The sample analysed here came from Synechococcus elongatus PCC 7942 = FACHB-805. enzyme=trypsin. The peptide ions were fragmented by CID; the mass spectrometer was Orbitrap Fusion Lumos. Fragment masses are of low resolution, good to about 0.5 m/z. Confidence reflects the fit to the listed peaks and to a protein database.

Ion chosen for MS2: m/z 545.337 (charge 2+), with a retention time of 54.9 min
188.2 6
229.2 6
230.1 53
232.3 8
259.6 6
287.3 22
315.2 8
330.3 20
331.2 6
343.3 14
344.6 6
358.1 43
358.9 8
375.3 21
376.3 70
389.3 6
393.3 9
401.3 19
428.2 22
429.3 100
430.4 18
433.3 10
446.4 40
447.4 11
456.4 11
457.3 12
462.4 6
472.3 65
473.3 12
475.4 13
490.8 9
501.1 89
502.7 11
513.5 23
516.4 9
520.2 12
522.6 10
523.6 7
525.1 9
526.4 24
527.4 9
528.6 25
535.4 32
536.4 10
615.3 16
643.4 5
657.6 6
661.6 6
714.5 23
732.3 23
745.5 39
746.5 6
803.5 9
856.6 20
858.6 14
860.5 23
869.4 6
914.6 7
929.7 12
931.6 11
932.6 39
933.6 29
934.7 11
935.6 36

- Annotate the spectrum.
  376.3 is y1 +K(+229.16), 475.4 is y2 +V, 661.6 is y4 +DA, 732.3 is y5 +A, 803.5 is y6 +A, 287.3 is b1 +(+229.16)-G, 358.1 is b2 +A, 429.3 is b3 +A, 615.3 is b5 +DA, 714.5 is b6 +V, 457.3 is y2-H2O, 643.4 is y4-H2O, 526.4 is b4-H2O, 330.3 is a2, 401.3 is a3, 430.4 is b3 13C, 527.4 is b4-H2O 13C

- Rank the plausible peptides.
  1. (+229.16)-GAADAVK(+229.16) 95%

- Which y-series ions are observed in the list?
  y1, y2, y4, y5 and y6.

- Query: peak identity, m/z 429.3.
  The ion at m/z 429.3 is b3, corresponding to the first 3 residues (GAA), charge 1+.